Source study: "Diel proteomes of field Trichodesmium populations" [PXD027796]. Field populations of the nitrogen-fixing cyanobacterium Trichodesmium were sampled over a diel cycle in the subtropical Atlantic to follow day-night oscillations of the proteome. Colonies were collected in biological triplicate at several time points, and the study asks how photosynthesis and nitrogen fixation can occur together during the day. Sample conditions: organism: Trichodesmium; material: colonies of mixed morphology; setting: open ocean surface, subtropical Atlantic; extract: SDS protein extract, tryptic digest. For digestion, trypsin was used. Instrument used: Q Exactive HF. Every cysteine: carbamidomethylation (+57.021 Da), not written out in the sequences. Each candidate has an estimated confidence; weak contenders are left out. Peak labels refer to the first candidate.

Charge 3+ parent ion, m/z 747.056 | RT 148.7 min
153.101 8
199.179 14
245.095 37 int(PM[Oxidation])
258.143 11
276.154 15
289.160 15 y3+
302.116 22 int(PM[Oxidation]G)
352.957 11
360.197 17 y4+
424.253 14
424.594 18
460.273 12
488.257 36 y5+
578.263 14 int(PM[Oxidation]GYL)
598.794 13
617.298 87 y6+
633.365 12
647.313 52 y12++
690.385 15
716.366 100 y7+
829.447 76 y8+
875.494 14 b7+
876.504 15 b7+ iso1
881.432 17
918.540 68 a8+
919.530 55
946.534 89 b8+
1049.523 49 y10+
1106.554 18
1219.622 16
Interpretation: LRLLYESAPM[Oxidation]GYLVEQAGGR
Probability correct: 0.99
Other possibilities: n/a
Intensity explained: 74% | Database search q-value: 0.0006 | Neutral mass: 2238.146 Da